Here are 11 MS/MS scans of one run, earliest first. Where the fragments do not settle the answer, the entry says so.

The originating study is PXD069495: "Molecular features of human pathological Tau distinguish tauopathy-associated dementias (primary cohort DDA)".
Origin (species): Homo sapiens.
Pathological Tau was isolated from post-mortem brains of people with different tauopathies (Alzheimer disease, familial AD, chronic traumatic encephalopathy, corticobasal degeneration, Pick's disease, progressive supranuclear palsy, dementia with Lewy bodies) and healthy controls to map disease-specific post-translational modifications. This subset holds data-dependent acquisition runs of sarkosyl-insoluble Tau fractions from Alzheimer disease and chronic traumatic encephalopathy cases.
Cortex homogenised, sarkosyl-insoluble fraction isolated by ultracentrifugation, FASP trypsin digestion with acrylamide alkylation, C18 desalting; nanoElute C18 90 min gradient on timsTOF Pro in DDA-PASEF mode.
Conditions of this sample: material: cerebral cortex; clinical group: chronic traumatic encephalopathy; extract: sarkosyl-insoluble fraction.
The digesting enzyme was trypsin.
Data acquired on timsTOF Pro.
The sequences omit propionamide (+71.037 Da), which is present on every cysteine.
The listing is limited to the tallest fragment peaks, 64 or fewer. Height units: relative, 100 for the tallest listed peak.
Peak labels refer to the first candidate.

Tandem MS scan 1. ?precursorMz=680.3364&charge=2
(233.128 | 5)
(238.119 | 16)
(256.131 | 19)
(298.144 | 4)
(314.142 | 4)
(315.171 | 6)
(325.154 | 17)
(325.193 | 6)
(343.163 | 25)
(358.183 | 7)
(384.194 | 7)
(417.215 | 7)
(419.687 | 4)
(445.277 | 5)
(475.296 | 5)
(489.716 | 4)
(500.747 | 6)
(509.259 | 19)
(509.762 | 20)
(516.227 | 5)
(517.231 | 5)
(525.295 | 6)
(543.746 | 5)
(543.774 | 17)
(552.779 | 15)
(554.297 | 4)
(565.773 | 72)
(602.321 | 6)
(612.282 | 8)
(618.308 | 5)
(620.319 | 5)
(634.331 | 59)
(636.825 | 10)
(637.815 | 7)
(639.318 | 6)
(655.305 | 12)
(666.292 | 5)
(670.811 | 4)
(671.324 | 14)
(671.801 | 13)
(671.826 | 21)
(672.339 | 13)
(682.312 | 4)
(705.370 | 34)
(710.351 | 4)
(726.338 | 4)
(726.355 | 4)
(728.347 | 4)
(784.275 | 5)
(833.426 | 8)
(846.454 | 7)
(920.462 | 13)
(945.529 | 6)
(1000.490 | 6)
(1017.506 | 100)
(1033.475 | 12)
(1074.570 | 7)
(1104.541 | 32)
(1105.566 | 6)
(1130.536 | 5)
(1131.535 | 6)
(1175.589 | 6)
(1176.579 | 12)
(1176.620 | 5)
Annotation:
- y5, 634.331
- y6, 705.370
- y7, 833.426
- y7++, 417.215
- y8, 920.462
- y9, 1017.506
- y9++, 509.259
- y10, 1104.541
- y10++, 552.779
- y11, 1175.589
- y12++, 636.825
- b3, 256.131
- b4, 343.163
- b7, 655.305
- b8, 726.338
- y9-NH3, 1000.490
- y9-NH3++, 500.747
- y10-H2O++, 543.774
- b3-H2O, 238.119
- b4-H2O, 325.154
- p-H2O++, 671.324
- p-NH3++, 671.826
- y9++ iso1, 509.762
What it could be:
1. SPASPSQAPYAQR [99%]
Modifications: none
Monoisotopic mass: 1358.6579 Da
Observed mass: 1358.658 Da

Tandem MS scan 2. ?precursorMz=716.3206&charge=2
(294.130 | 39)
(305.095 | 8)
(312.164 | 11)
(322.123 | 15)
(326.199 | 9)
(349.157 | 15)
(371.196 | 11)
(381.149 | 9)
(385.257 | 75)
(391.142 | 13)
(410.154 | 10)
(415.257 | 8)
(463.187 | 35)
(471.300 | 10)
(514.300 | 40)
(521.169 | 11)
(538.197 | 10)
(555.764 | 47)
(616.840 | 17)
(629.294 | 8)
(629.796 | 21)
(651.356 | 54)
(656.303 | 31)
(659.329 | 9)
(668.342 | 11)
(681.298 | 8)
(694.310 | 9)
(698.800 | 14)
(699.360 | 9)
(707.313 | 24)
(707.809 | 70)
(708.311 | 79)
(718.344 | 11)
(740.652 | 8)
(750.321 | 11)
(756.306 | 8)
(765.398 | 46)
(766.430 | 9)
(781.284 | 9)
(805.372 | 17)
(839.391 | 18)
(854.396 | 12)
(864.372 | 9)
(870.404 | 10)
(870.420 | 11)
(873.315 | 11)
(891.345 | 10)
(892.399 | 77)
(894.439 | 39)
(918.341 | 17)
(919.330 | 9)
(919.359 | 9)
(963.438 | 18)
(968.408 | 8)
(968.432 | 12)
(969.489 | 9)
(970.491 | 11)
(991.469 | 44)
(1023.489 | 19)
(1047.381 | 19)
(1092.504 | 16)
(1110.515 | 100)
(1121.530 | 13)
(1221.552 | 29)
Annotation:
- y3, 385.257
- y4, 514.300
- y5, 651.356
- y6, 765.398
- y7, 894.439
- y8, 1023.489
- y9, 1110.515
- y9++, 555.764
- y10++, 629.294
- b2, 322.123
- b4, 538.197
- b6, 781.284
- b7, 918.341
- b8, 1047.381
- y9-H2O, 1092.504
- b3-H2O, 391.142
- a2, 294.130
- p-H2O++, 707.313
- p-NH3++, 707.809
- int(ENH), 381.149
- p-NH3++ iso1, 708.311
What it could be:
1. CFSEENHEPLR [99%]
Modifications: only the fixed ones
Monoisotopic mass: 1430.6249 Da
Observed mass: 1430.627 Da

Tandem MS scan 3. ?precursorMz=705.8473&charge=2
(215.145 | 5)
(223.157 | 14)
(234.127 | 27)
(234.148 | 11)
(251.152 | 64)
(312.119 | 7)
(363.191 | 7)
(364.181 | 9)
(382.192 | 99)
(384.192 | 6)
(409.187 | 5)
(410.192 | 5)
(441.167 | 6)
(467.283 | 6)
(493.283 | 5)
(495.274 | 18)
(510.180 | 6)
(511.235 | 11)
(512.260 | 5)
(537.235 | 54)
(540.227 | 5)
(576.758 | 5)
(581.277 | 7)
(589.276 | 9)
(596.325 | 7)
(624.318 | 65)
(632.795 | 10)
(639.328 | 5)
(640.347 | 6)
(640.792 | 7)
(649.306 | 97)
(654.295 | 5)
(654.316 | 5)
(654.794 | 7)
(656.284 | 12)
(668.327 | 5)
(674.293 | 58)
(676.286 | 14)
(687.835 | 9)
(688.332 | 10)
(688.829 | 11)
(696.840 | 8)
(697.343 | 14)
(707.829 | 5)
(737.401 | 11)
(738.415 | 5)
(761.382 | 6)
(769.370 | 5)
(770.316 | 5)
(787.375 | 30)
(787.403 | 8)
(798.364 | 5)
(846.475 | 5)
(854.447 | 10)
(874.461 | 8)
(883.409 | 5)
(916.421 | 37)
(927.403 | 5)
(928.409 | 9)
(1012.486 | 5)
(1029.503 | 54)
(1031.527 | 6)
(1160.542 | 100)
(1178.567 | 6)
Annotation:
- y2, 234.148
- y3, 363.191
- y4, 537.235
- y5, 674.293
- y6, 787.375
- y7, 916.421
- y8, 1029.503
- y9, 1160.542
- y10++, 649.306
- b2, 251.152
- b3, 382.192
- b4, 495.274
- b5, 624.318
- b6, 737.401
- b7, 874.461
- b9++, 589.276
- b10++, 632.795
- y5-H2O, 656.284
- y6-H2O, 769.370
- y8-NH3, 1012.486
- y10-NH3++, 640.792
- b3-H2O, 364.181
- a2, 223.157
- a4, 467.283
- a5, 596.325
- p-H2O++, 696.840
- p-NH3++, 697.343
- int(HMLE), 511.235
What it could be:
1. LHMLELHCESK [99%]
Modifications: only the fixed ones
Monoisotopic mass: 1409.6795 Da
Observed mass: 1409.680 Da

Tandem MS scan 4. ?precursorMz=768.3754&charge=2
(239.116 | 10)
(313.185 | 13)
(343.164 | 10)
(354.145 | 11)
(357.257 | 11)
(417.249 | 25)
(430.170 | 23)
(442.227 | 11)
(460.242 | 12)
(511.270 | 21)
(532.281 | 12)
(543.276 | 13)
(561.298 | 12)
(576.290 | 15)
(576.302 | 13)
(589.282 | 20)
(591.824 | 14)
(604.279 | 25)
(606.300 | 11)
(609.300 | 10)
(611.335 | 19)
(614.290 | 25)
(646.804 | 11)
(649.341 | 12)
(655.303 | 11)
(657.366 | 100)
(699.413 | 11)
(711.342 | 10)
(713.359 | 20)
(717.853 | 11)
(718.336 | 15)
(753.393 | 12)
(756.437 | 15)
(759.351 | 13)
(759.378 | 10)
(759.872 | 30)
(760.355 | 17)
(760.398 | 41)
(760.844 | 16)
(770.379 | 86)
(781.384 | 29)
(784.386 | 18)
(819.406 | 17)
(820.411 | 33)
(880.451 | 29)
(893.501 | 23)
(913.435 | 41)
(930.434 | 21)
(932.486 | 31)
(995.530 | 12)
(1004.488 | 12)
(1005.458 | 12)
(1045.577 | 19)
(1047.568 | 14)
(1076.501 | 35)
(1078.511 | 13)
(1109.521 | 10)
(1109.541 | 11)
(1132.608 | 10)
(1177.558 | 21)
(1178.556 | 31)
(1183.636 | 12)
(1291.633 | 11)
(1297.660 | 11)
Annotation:
- y5, 417.249
- y6, 532.281
- y8, 819.406
- y9, 932.486
- y10, 1045.577
- y11++, 591.824
- y12, 1297.660
- y12++, 649.341
- y13++, 717.853
- b2, 239.116
- b3, 354.145
- b5, 604.279
- b8, 1004.488
- a5, 576.290
- p-H2O++, 759.378
- p-NH3++, 759.872
What it could be:
1. THDHLLCLDGGGVK [90%]
Modifications: only the fixed ones
Monoisotopic mass: 1534.7562 Da
Observed mass: 1534.736 Da

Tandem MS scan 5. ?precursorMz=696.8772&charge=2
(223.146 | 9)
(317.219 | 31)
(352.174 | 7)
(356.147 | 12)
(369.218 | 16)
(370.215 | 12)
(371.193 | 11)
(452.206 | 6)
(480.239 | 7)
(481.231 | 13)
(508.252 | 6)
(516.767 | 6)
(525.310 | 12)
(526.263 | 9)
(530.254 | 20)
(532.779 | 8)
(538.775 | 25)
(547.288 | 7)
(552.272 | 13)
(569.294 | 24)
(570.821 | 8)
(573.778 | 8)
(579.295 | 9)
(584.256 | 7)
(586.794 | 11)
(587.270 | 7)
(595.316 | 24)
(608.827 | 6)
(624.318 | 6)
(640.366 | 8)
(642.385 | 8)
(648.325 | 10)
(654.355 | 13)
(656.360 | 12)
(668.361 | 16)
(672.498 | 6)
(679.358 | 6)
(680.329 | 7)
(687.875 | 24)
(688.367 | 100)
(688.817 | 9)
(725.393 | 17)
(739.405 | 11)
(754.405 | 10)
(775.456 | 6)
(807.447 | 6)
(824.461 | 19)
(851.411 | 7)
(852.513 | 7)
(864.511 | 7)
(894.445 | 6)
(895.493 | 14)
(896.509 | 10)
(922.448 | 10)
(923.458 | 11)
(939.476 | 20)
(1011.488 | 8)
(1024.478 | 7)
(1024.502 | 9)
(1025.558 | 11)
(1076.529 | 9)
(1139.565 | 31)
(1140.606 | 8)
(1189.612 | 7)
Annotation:
- y4, 654.355
- y6, 824.461
- b6, 569.294
- b8, 739.405
- b9, 895.493
- y3-NH3, 481.231
- y6-NH3, 807.447
- y10-H2O++, 608.827
- b5-H2O, 480.239
- b10-NH3++, 532.779
- p-H2O++, 687.875
- p-NH3++, 688.367
What it could be:
1. SAEPLALGRWHR [90%]
Modifications: none
Monoisotopic mass: 1391.7422 Da
Observed mass: 1391.740 Da

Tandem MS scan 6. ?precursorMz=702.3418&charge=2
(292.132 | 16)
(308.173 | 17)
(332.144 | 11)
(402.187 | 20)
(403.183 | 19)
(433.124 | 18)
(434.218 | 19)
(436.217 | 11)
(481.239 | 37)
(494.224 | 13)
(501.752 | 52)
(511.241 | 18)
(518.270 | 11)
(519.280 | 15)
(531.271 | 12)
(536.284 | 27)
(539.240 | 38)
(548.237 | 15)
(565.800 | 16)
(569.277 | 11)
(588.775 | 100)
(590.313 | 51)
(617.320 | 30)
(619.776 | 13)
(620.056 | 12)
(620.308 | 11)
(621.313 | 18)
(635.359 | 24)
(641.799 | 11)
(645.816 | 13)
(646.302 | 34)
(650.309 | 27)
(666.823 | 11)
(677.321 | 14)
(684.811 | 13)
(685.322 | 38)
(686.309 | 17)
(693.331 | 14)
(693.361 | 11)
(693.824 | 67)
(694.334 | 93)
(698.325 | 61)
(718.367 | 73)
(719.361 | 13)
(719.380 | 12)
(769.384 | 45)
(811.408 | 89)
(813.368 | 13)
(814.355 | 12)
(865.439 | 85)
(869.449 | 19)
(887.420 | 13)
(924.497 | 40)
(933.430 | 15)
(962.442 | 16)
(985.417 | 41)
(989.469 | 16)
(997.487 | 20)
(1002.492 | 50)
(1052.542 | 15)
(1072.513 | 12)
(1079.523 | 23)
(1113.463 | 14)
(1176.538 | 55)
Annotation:
- y4, 519.280
- y5, 590.313
- y6, 718.367
- y7, 865.439
- y8, 1002.492
- y8++, 501.752
- y9, 1176.538
- y9++, 588.775
- b3, 402.187
- b4, 539.240
- b5, 686.309
- b6, 814.355
- y2-NH3, 332.144
- p-H2O++, 693.331
- p-NH3++, 693.824
What it could be:
1. NLCHFQALGCR [99%]
Modifications: only the fixed ones
Monoisotopic mass: 1402.6598 Da
Observed mass: 1402.669 Da

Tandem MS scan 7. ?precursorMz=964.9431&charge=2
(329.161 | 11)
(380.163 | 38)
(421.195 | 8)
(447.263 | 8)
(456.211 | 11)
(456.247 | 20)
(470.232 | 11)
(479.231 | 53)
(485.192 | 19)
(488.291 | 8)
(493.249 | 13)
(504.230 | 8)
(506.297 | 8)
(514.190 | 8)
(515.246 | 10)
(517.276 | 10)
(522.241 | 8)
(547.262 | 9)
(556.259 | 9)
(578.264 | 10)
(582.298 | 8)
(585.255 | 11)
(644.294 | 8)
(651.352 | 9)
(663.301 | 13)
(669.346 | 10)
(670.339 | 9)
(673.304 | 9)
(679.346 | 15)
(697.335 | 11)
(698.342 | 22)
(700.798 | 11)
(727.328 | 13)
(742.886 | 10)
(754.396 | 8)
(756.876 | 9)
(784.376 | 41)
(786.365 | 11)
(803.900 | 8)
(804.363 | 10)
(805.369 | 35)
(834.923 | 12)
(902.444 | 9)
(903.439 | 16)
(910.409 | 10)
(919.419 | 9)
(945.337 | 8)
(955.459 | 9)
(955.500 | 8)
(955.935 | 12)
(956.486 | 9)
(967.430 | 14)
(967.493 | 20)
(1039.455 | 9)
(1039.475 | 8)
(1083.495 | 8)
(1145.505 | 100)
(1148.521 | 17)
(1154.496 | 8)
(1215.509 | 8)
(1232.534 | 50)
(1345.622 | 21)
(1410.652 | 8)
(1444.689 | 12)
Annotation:
- y4, 517.276
- y8, 919.419
- y10, 1145.505
- y11, 1232.534
- y12, 1345.622
- y12++, 673.304
- y13, 1444.689
- b3, 485.192
- b5, 697.335
- b6, 784.376
- y11-NH3, 1215.509
- a5, 669.346
- p-H2O++, 955.935
What it could be:
1. FYCVLSPEASEDDLNR [90%]
Modifications: only the fixed ones
Monoisotopic mass: 1927.8622 Da
Observed mass: 1927.872 Da

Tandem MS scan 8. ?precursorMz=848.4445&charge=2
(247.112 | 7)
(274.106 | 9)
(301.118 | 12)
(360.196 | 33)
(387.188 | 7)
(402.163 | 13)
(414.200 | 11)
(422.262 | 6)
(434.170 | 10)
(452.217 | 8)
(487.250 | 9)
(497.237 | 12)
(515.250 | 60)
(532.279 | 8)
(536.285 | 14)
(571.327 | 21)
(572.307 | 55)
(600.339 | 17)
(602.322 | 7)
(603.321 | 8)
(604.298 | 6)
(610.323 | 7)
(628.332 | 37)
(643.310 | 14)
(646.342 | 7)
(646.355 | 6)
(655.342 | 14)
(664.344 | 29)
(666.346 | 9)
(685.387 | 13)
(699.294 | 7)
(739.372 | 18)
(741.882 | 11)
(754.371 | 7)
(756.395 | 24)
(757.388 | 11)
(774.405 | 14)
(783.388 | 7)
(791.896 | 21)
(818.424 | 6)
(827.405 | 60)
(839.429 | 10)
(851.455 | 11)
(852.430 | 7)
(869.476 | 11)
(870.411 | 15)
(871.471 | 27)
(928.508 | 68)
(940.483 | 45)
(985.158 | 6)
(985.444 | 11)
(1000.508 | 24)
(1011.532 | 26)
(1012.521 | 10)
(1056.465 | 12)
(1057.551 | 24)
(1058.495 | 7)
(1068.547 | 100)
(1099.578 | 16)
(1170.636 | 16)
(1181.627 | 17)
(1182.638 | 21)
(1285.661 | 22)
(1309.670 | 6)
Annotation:
- y4, 515.250
- y5, 628.332
- y7, 869.476
- y12++, 741.882
- b7, 827.405
- b9, 1068.547
- b10, 1181.627
- y4-H2O, 497.237
- y5-H2O, 610.323
- y7-H2O, 851.455
- p-H2O++, 839.429
- b10 iso1, 1182.638
What it could be:
1. GRPCTQLQLLNPER [75%]
2. GRPCTQLLQLNPER [15%]
Observed mass: 1694.874 Da

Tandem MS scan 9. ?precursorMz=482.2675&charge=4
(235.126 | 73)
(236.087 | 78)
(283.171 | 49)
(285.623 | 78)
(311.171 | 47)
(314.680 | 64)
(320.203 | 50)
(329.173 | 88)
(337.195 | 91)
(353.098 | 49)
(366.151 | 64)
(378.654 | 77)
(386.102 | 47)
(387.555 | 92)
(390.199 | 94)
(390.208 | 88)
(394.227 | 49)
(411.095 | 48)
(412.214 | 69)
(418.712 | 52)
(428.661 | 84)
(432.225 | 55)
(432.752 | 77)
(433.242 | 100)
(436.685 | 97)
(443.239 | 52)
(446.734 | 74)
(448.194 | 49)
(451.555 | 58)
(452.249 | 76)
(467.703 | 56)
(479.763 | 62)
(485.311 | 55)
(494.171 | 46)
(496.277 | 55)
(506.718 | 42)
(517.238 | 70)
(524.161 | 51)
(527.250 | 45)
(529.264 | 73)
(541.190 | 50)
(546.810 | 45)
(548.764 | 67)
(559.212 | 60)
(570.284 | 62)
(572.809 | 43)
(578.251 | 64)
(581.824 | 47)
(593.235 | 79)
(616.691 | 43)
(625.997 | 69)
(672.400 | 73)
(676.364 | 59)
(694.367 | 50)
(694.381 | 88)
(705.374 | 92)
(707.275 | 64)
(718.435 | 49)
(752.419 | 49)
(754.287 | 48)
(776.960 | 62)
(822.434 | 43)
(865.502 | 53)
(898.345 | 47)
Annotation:
- y4, 452.249
- y6, 694.381
- y8, 822.434
- b6++, 390.199
- b7++, 446.734
- b8++, 496.277
- y6-H2O, 676.364
- b10-NH3++, 572.809
What it could be:
1. KIPHECLVIGALESAFK [90%]
Modifications: only the fixed ones
Monoisotopic mass: 1925.0445 Da
Observed mass: 1925.041 Da

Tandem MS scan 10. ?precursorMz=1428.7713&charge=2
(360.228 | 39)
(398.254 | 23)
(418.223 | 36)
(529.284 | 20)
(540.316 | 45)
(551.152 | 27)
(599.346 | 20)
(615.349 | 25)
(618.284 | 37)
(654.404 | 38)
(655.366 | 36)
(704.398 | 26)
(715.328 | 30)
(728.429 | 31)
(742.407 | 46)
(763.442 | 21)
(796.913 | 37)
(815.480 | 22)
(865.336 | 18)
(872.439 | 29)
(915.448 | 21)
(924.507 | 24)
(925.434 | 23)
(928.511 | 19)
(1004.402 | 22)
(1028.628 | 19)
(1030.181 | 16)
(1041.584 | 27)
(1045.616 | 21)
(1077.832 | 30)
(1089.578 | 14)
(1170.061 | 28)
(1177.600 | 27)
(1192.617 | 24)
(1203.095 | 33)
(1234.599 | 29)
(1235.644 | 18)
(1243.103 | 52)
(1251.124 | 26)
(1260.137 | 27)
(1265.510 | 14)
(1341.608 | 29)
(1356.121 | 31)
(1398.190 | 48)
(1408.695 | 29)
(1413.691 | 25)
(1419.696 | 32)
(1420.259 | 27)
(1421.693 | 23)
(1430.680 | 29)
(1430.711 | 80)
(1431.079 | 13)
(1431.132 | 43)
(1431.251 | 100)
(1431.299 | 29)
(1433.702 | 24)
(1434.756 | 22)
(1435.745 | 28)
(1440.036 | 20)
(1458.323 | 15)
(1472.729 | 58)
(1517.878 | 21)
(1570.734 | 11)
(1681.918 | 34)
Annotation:
- y6, 615.349
- y7, 728.429
- y8, 815.480
- b7, 742.407
- b9, 928.511
- b10, 1041.584
- b14-H2O, 1435.745
- p-NH3++, 1420.259
What it could be:
1. VVFGPELVSLGPEEQFTVLSLSAGRPK [60%]
2. other [40%]
Observed mass: 2855.528 Da

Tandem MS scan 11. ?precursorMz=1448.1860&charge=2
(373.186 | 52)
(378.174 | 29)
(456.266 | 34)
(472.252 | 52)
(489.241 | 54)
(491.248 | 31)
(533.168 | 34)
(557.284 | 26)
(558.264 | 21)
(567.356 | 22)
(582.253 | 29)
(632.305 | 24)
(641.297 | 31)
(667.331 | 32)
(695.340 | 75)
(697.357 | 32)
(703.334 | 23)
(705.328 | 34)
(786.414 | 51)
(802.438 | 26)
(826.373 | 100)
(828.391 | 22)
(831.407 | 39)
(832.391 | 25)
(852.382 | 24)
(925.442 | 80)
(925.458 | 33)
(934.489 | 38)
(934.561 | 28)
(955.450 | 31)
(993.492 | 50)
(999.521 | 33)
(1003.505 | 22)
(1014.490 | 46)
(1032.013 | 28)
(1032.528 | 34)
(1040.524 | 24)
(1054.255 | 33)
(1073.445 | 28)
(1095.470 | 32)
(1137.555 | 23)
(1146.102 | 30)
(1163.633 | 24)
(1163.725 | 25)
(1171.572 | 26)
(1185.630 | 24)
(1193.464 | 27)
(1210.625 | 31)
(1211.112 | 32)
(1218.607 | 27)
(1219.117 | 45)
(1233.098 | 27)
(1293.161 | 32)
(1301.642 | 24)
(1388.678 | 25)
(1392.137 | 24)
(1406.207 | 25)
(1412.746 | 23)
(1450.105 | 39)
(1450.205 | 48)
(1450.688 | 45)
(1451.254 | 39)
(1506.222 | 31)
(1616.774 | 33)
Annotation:
- y4, 489.241
- y7, 852.382
- y9, 1095.470
- b5, 582.253
- b6, 695.340
- b7, 826.373
- b8, 925.442
- y6-H2O, 705.328
What it could be:
1. (-17.03)-QQDLNIMVLASSSTVVMQDESFPACK [90%]
Modifications: cyclisation to pyroglutamate on the N-terminus
Monoisotopic mass: 2894.3500 Da
Observed mass: 2894.357 Da